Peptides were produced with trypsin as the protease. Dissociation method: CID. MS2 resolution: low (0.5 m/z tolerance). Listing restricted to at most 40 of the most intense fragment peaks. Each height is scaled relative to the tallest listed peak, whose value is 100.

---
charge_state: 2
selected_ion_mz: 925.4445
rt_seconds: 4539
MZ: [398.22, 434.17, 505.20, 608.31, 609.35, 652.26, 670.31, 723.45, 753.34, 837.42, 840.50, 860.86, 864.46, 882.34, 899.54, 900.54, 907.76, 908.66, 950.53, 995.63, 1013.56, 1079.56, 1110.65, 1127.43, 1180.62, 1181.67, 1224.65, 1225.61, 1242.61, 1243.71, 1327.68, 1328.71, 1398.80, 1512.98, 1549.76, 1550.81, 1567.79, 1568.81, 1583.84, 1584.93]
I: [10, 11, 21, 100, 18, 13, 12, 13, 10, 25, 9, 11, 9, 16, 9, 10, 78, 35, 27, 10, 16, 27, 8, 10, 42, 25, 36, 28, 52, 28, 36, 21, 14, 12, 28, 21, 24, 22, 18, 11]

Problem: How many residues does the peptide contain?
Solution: The peptide is 16 residues long.

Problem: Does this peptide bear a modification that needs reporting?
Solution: Yes, list a heavy SILAC label on K16.

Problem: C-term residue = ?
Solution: K = lysine.

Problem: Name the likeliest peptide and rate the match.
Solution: EHANAFTELNDPIDQK(+8)
Estimated confidence: 99%

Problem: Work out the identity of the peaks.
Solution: 608.31 y5, 1242.61 b11, 1180.62 y10, 1327.68 y11, 1224.65 b11-H2O, 1549.76 b14-H2O, 1225.61 b11-H2O M+1, 1243.71 b11 M+1, 950.53 y8, 1079.56 y9, 1181.67 y10 M+1, 837.42 y7, 1567.79 b14, 1568.81 b14 M+1, 1328.71 y11 M+1, 1550.81 b14-H2O M+1, 505.20 b5-H2O, 1583.84 y14, 609.35 y5 M+1, 882.34 b8-H2O, 1013.56 b9, 1398.80 y12, 652.26 b6-H2O, 723.45 y6, 670.31 b6, 1584.93 y14 M+1, 434.17 b4-H2O, 860.86 y15++, 753.34 b7-H2O, 398.22 y3, 1127.43 b10, 900.54 b8

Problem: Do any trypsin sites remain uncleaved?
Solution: Missed sites: 0.

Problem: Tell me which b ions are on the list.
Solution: b6, b8, b9, b10, b11 and b14.

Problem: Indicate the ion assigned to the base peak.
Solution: At m/z 608.31: y5, corresponding to the last 5 residues (PIDQK), charge 1+.